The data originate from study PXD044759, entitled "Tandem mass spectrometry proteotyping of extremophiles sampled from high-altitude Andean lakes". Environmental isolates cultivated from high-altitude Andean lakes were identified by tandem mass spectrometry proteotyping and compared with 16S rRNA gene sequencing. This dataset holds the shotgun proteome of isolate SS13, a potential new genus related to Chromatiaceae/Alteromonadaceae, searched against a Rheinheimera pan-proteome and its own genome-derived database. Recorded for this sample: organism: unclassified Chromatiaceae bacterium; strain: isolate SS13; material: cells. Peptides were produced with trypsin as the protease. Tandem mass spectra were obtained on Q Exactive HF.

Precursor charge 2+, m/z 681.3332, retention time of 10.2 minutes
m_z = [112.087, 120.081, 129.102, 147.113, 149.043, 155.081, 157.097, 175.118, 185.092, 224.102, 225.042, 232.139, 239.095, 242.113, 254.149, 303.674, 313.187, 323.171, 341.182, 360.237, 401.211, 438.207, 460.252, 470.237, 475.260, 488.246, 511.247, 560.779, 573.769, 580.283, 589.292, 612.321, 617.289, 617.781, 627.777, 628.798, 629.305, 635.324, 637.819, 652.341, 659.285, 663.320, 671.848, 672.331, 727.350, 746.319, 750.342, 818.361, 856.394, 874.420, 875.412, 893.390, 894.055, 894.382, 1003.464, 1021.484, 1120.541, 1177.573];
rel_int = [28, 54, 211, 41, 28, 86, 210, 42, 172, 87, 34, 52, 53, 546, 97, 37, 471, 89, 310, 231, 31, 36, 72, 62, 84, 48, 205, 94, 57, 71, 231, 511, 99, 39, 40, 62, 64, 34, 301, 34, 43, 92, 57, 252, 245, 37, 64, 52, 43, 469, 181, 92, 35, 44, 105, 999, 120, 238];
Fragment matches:
147.113: y1
360.237: y3
475.260: y4
612.321: y5
727.350: y6
874.420: y7
1021.484: y8
511.247: y8^2
1120.541: y9
560.779: y9^2
1177.573: y10
589.292: y10^2
637.819: y11^2
185.092: b2
242.113: b3
341.182: b4
488.246: b5
635.324: b6
750.342: b7
129.102: y1-H2O
856.394: y7-H2O
1003.464: y8-H2O
580.283: y10-H2O^2
629.305: y11-NH3^2
224.102: b3-H2O
323.171: b4-H2O
470.237: b5-H2O
157.097: a2
313.187: a4
460.252: a5
672.331: p-H2O^2
155.081: internal PG
254.149: internal PGV
112.087: imm R-NH3
120.081: imm F
First choice: SPGVFFDHDRGK, probability 0.99
PTMs: none
Calculated monoisotopic mass: 1360.6524 Da
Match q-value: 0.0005
Order not shown by the fragments: R10-G11